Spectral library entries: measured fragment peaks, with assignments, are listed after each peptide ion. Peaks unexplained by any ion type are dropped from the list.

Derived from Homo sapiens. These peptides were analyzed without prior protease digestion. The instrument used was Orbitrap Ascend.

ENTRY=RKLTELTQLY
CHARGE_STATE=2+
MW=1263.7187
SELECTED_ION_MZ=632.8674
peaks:
136.076 = 163 Y immonium
182.082 = 107 y1
197.129 = 22 internal LT-H2O
215.139 = 39 internal LT
230.114 = 51 internal TQ
231.099 = 24 internal TE
242.150 = 21 internal QL
295.166 = 113 y2
343.198 = 29 internal LTQ
398.288 = 33 b3
405.215 = 54 y3-H2O
423.225 = 21 y3
499.338 = 32 b4
610.368 = 30 b5-H2O
628.378 = 75 b5
713.469 = 47 a6
723.454 = 23 b6-H2O
741.462 = 166 b6
824.502 = 69 b7-H2O
842.511 = 165 b7
952.560 = 238 b8-H2O
970.574 = 999 b8
1055.660 = 307 a9
1065.641 = 216 b9-H2O
1083.656 = 548 b9
Conf.: confident, 99%